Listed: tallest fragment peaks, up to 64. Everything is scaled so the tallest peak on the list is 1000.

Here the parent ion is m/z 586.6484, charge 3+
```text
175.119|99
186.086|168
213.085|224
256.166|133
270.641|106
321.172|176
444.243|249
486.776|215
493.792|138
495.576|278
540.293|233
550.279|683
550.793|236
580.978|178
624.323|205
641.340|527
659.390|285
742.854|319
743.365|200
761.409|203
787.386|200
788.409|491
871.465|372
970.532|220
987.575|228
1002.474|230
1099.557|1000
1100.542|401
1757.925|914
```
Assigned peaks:
m/z 175.12: y1
m/z 256.17: internal LAA
m/z 321.17: y5++
m/z 444.24: y7++
m/z 540.29: y4
m/z 550.28: y9++
m/z 550.79: b10-NH3++
m/z 580.98: p-NH3+++
m/z 641.34: y5
m/z 659.39: b6
m/z 788.41: y6
m/z 871.47: b8
m/z 970.53: b9
m/z 1099.56: y9
Proposed sequence: KQLAAFPN[Deamidated]VFTHVER
Reliability: probable
Elemental formula: C81H124N22O22 | Calculated monoisotopic mass: 1756.9261 Da | Explained intensity: 55% | Protein's organism: Drosophila melanogaster | Observed mass: 1756.923 Da

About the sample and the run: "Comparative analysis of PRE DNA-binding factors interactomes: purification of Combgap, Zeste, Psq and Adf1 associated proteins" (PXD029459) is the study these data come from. The sample was sourced from Drosophila melanogaster. The sample: strain: S2 cells; material: nuclear extract; extract: immunoprecipitation eluate. Enzyme: trypsin. What were the spectra measured on? Orbitrap Fusion Lumos.